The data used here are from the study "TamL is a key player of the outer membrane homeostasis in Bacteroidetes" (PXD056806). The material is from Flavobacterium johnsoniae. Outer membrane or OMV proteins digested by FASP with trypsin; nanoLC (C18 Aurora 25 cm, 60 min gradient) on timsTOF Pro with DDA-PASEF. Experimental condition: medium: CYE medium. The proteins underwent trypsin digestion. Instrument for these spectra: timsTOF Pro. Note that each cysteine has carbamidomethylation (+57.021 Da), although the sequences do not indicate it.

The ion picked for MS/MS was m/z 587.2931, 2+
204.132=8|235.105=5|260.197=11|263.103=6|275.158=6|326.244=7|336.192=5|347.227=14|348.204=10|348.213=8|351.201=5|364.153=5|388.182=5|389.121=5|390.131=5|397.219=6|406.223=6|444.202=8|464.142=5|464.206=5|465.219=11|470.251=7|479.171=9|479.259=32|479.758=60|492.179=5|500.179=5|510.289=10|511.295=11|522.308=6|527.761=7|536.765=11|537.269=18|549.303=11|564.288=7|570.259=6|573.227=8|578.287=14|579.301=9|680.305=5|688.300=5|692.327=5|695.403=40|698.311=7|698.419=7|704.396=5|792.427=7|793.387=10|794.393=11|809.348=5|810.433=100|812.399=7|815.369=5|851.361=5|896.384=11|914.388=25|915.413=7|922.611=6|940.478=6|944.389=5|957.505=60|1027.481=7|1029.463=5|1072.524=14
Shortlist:
* TDFDGKYSIK (almost certain, 99%)
Mods: none | Elemental formula: C53H80N12O18 | Monoisotopic mass: 1172.5714 Da | Precursor mass error: +0.2 ppm | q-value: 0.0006 | Order taken from the database: G5-K6
Matched peaks:
810.433,y7
957.505,y8
695.403,y6
479.259,y8^2+
914.388,b8
347.227,y3
578.287,p-H2O^2+
1072.524,y9
536.765,y9^2+
260.197,y2
896.384,b8-H2O
510.289,y4
348.204,y6^2+
479.171,b4
1027.481,b9
470.251,y8-H2O^2+
527.761,y9-H2O^2+
792.427,y7-H2O
263.103,internal DF
940.478,y8-NH3
809.348,b7-H2O
235.105,internal DF-CO
364.153,b3